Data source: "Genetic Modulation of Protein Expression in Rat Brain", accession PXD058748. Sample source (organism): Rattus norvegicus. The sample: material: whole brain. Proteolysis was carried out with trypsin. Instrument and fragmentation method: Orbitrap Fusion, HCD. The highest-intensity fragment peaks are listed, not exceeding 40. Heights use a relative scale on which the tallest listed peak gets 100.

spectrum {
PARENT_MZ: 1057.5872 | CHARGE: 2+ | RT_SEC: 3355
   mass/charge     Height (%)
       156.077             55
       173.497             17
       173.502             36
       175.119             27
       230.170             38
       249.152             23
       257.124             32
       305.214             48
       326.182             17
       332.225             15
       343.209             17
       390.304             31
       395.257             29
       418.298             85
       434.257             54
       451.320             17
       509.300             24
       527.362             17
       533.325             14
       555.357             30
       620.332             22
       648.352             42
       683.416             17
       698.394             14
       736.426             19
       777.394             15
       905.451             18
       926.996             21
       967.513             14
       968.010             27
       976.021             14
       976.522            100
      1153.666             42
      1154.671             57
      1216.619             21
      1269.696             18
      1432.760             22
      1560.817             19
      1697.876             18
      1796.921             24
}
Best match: [TMTpro]-LHQYDGSIVVIQNPAR 0.90
Calculated monoisotopic mass: 2113.1605 Da
Mass error: -0.3 ppm
Cleavages seen: 7 of 15
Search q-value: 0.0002
Peak assignments:
175.119 y1
343.209 y3
698.394 y6
1153.666 y11
418.298 b1
555.357 b2
683.416 b3
326.182 y3-NH3
390.304 a1
527.362 a2
305.214 tag ion
1154.671 y11 iso1